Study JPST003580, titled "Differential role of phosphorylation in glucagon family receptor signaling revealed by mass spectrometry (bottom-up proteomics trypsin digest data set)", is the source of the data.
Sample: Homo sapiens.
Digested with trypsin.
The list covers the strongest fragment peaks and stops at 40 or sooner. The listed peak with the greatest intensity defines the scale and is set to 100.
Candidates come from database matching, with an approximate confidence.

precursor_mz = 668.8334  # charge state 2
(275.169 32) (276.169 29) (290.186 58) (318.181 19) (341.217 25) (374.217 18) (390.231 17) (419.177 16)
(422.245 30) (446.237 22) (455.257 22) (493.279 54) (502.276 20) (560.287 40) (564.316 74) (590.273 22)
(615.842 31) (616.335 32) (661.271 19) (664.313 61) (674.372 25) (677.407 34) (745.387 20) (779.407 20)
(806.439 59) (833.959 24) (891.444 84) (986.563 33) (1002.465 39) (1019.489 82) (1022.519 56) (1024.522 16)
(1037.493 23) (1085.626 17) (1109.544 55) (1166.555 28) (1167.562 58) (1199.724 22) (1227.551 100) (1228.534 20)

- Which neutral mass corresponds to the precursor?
  Computed: 1335.652 Da. Method: (m/z − 1.00728) × 2.

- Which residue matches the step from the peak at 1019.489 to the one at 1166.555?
  The gap equals 147.066 and corresponds to phenylalanine (F), which has a residue mass of 147.068.

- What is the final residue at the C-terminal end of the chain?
  Arginine (R)

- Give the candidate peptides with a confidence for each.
  [Carbamidomethyl]-IFQNLC[Carbamidomethyl]DITR (confidence 90%)

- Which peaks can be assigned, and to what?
  y2 = 276.169, a2 = 290.186, b2 = 318.181, b3 = 446.237, b4 = 560.287, y5 = 664.313, y7 = 891.444, y8-NH3 = 1002.465, y8 = 1019.489, y9 = 1166.555

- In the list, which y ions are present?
  y2, y5, y7, y8 and y9.

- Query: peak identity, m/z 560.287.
  You are looking at b4 at m/z 560.287, which corresponds to the first 4 residues (IFQN), charge 1+.

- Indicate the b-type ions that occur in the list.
  b2, b3 and b4.